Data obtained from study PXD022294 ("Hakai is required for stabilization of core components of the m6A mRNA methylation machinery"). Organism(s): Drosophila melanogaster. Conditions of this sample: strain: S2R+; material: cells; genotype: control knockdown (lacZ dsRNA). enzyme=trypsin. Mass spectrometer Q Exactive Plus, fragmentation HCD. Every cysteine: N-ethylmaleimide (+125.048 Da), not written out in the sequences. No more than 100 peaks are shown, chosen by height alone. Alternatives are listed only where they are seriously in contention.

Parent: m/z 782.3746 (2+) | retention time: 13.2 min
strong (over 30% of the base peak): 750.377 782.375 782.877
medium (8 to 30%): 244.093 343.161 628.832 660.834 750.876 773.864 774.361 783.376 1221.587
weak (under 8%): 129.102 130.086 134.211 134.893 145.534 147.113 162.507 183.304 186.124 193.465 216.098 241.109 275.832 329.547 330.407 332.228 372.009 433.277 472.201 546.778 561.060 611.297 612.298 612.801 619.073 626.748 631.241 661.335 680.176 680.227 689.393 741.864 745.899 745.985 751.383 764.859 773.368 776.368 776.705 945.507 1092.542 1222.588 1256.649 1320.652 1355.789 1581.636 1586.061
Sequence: NEVEM[Oxidation]QQQQTGKK
How sure: almost certain
Competing matches: none in contention
Modifications: oxidation on M5
Chemical formula: C62H106N20O25S
Theoretical neutral mass: 1562.7359 Da
Share of listed intensity explained: 79%
Bonds covered: 8 of 12
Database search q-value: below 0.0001
Protein match: Anillin (scra, Q9V4P1)
Precursor neutral mass: 1562.735 Da
Order not shown by the fragments: N1-E2, G11-K12
Assignments: 782.38 is p(2+); 782.88 is p(2+) iso1; 750.38 is p-CH4SO(2+); 783.38 is p(2+) iso2; 244.09 is b2; 773.86 is p-NH3(2+); 660.83 is y11(2+); 343.16 is b3; 750.88 is p-CH4SO(2+) iso1; 628.83 is y11-CH4SO(2+); 774.36 is p-NH3(2+) iso1; 1221.59 is y10; 611.30 is y10(2+); 1092.54 is y9; 216.10 is a2; 332.23 is y3; 773.37 is p-H2O(2+); 1320.65 is y11; 433.28 is y4; 1222.59 is y10 iso1; 472.20 is b4; 130.09 is y1-NH3; 129.10 is y1-H2O; 689.39 is y6; 147.11 is y1; 945.51 is y8; 546.78 is y9(2+); 751.38 is p-CH4SO(2+) iso2; 1256.65 is y11-CH4SO; 661.34 is y11(2+) iso1; 186.12 is internal GK